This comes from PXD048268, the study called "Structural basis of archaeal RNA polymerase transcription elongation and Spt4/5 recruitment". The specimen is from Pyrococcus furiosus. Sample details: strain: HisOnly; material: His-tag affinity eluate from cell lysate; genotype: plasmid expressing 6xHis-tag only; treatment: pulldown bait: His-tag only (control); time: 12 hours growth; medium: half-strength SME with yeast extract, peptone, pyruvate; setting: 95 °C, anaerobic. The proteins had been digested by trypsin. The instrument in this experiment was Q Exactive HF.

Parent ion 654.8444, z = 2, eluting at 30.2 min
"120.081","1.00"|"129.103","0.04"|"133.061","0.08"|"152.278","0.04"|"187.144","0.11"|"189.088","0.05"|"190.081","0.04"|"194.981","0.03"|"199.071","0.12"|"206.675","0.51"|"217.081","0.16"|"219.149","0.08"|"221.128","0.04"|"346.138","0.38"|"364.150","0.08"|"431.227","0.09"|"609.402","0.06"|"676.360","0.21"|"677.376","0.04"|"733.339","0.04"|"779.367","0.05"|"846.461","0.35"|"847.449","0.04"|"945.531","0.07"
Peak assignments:
  676.360 y7
  846.461 y9 +GI
  945.531 y10 +V
  217.081 b2 +DT
  364.150 b3 +F
  129.103 y1-H2O
  199.071 b2-H2O
  346.138 b3-H2O
  189.088 a2
  120.081 immonium F
Top hit: DTFVGISGTNAVK (good)
Mods: none | Formula: C57H93N15O20 | Precursor error: +1.6 ppm | Species: Pyrococcus furiosus | Observed mass: 1307.674 Da